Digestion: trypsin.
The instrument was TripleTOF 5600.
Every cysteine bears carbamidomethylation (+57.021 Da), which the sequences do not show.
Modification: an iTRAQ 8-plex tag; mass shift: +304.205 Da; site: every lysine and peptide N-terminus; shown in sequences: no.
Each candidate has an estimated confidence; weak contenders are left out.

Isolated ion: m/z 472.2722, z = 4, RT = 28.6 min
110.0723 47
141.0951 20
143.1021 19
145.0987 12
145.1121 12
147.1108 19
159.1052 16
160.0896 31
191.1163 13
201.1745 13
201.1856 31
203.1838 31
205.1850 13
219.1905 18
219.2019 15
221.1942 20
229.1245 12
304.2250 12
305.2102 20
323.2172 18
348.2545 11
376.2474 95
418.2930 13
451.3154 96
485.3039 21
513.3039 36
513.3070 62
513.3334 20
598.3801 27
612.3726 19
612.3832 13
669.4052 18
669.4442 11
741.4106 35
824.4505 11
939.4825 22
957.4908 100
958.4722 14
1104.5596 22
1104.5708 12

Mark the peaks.
451.3154 -> y1, 598.3801 -> y2, 376.2474 -> b1, 513.3070 -> b2, 612.3726 -> b3, 741.4106 -> b4, 957.4908 -> b6, 1104.5596 -> b7, 824.4505 -> b5-H2O, 939.4825 -> b6-H2O, 348.2545 -> a1, 485.3039 -> a2, 110.0723 -> immonium H, 305.2102 -> intact tag

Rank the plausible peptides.
AHVETDFIAFK
Certainty: secure, 99%
Alternative assignments: none close

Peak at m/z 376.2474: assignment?
Ion: b1. m/z: 376.2474. Corresponds to the first residue (A), charge 1+.

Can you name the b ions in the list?
b1, b2, b3, b4, b6 and b7.